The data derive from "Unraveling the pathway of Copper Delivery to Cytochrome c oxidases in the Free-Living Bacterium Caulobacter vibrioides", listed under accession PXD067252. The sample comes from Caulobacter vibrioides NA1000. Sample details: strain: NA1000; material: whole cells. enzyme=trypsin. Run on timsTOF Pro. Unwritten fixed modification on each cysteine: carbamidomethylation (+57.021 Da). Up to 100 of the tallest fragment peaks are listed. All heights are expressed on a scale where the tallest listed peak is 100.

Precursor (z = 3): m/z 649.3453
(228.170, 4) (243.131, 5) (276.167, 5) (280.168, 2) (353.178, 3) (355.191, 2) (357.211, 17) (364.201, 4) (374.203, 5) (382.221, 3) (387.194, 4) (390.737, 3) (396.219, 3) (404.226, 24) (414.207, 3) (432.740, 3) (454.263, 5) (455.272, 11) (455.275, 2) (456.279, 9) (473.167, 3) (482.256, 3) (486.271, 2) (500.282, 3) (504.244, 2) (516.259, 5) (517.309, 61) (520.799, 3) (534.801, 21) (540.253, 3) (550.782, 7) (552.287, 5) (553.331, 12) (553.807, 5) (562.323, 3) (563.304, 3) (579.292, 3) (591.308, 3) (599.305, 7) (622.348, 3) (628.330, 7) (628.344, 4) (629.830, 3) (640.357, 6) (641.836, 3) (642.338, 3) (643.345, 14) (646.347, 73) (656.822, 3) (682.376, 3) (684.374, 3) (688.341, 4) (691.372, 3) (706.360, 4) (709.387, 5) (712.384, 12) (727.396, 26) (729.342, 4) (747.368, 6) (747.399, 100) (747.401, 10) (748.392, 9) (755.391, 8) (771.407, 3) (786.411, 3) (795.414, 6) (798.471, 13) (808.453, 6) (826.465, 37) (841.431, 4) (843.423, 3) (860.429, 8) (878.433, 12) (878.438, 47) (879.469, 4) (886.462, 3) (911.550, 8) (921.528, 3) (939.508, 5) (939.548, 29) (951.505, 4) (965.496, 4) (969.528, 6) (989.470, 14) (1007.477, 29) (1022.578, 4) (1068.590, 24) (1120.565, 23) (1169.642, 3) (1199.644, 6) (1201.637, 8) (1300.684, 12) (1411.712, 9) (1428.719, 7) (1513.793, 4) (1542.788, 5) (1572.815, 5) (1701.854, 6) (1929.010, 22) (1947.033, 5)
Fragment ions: 276.167 = y2; 404.226 = y3; 517.309 = y4; 646.347 = y5; 747.399 = y6; 374.203 = y6 2+; 878.438 = y7; 1007.477 = y8; 504.244 = y8 2+; 1120.565 = y9; 795.414 = y14 2+; 228.170 = b2; 357.211 = b3; 454.263 = b4; 553.331 = b5; 640.357 = b6; 727.396 = b7; 364.201 = b7 2+; 826.465 = b8; 939.548 = b9; 1068.590 = b10; 534.801 = b10 2+; 1199.644 = b11; 1300.684 = b12; 1542.788 = b14; 886.462 = b16 2+; 387.194 = y3-NH3; 500.282 = y4-NH3; 628.344 = y5-H2O; 860.429 = y7-H2O; 989.470 = y8-H2O; 1201.637 = y10-H2O; 688.341 = y12-H2O 2+; 1572.815 = y14-NH3; 786.411 = y14-H2O 2+; 1701.854 = y15-NH3; 622.348 = b6-H2O; 709.387 = b7-H2O; 355.191 = b7-H2O 2+; 808.453 = b8-H2O; 921.528 = b9-H2O; 591.308 = b11-H2O 2+; 641.836 = b12-H2O 2+; 642.338 = b12-NH3 2+; 1411.712 = b13-H2O; 706.360 = b13-H2O 2+; 798.471 = a8; 911.550 = a9; 643.345 = parent-H2O 3+
Top hit: VKEPVSSVLEMTEIQTR - almost certain
Chemical formula: C83H144N22O29S; Error: -2.5 ppm; Matched intensity: 74%; Protein match: 3-polyprenyl-4-hydroxybenzoate decarboxylase (CCNA_00315, A0A0H3C3A6); Taxon: Caulobacter vibrioides; Order not fixed by the main ion series: V1-K2